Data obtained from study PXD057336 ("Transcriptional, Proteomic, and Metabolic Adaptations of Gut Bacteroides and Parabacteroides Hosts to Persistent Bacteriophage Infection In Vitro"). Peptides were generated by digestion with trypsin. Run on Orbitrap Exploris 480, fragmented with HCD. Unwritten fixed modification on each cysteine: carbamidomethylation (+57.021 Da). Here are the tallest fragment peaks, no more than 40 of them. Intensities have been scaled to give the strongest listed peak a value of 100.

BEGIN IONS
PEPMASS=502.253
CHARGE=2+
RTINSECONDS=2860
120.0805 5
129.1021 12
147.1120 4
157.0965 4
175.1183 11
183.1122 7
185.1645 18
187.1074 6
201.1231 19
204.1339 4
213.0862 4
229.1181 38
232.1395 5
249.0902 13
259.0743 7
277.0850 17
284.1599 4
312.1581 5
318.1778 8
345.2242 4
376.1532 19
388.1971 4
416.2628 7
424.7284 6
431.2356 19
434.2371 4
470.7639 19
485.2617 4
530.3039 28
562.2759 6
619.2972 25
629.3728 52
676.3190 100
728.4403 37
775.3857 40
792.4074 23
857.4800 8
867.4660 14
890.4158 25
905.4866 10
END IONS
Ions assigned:
175.12 → y1
431.24 → y4
562.28 → y5
619.30 → y6
676.32 → y7
775.39 → y8
388.20 → y8^2
890.42 → y9
229.12 → b2
201.12 → a2
129.10 → int. VG-28
157.10 → int. VG
Possible peptides: {"LDVGGMGQAR": "99%"}
PTMs: none
Molecular formula: C40H70N14O14S
Calculated monoisotopic mass: 1002.4917 Da
Explained intensity: 47%
Backbone bonds with an ion: 7 of 9
Observed mass: 1002.491 Da
Order not fixed by the main ion series: G7-A9
Probably co-isolated: M[Oxidation]EVVNALGR, 2+, precursor 502.76. Ions: y2 232.14, b2 277.09, y3 345.22, b3 376.15, y4 416.26, y5 530.30, y6 629.37, y7 728.44, y8 857.48